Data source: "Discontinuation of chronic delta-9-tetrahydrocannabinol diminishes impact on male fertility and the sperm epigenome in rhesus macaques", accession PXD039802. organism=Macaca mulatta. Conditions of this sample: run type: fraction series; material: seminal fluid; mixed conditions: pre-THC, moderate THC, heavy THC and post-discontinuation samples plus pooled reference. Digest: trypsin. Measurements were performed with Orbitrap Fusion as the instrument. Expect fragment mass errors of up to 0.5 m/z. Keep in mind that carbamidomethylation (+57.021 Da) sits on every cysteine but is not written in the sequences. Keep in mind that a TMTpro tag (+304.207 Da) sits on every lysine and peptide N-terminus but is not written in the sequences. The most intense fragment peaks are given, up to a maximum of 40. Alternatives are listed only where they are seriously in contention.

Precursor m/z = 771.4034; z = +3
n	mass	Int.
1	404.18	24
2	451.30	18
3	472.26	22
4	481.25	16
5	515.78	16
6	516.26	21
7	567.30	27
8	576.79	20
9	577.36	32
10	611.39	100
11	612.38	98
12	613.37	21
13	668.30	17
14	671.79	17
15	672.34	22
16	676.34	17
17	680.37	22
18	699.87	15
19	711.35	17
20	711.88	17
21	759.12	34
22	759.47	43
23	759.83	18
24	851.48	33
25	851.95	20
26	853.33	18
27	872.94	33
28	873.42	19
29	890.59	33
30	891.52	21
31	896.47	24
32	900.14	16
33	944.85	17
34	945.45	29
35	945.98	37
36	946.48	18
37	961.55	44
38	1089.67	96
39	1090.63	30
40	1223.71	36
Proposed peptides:
- SPEETIQPTEGDICK: 90%
Modified residues: only the fixed ones
Calculated mass: 2311.1863 Da
Share of listed intensity explained: 36%
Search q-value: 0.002
Protein: Thioredoxin domain-containing protein 2 (TXNDC2, A0A5F8A4P9)
Position in protein: 107-121
Ions assigned: 611.39 is y2, 1089.67 is b7, 961.55 is b6, 1223.71 is y8, 851.48 is b13²⁺, 1090.63 is b7 isotope, 896.47 is y5, 451.30 is y1, 676.34 is y9²⁺, 481.25 is b6²⁺, 699.87 is b10-H2O²⁺